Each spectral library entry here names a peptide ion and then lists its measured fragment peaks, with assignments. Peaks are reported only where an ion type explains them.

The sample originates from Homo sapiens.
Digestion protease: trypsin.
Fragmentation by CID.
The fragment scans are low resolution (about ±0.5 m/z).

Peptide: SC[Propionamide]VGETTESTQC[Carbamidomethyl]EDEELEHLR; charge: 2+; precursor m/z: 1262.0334
```text
Peak: 1645.92, Intensity: 100 [y13];
Peak: 925.63, Intensity: 64 [y7];
Peak: 1646.83, Intensity: 61 [y13 M+1];
Peak: 1329.75, Intensity: 52 [y10];
Peak: 1040.70, Intensity: 46 [y8];
Peak: 1558.75, Intensity: 45 [y12];
Peak: 1440.86, Intensity: 38 [y11-NH3];
Peak: 1131.57, Intensity: 37 [y19++];
Peak: 667.62, Intensity: 33 [y5];
Peak: 1876.14, Intensity: 28 [y15];
Peak: 425.35, Intensity: 24 [y3];
Peak: 1312.74, Intensity: 24 [y10-NH3];
Peak: 1559.69, Intensity: 18 [y12 M+1];
Peak: 1458.02, Intensity: 17 [y11];
Peak: 778.66, Intensity: 17 [y6-H2O];
Peak: 1330.86, Intensity: 16 [y10 M+1]
```
P(correct): 85%

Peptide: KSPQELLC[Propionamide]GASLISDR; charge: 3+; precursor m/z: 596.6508
```text
Peak: 490.39, Intensity: 100 [y4];
Peak: 650.17, Intensity: 78 [b12++];
Peak: 584.70, Intensity: 74 [b11-H2O++];
Peak: 641.11, Intensity: 71 [b12-H2O++];
Peak: 706.72, Intensity: 52 [b13++];
Peak: 550.03, Intensity: 52 [b10++];
Peak: 377.34, Intensity: 37 [y3];
Peak: 690.53, Intensity: 33 [y6];
Peak: 818.66, Intensity: 31 [y8];
Peak: 485.85, Intensity: 29 [b8++];
Peak: 491.37, Intensity: 23 [y4 M+1];
Peak: 496.81, Intensity: 23 [y9++];
Peak: 796.63, Intensity: 22 [b7];
Peak: 819.63, Intensity: 16 [y8 M+1];
Peak: 570.47, Intensity: 16 [b5];
Peak: 514.61, Intensity: 12 [b9++];
Peak: 970.65, Intensity: 12 [b8]
```
P(correct): 90%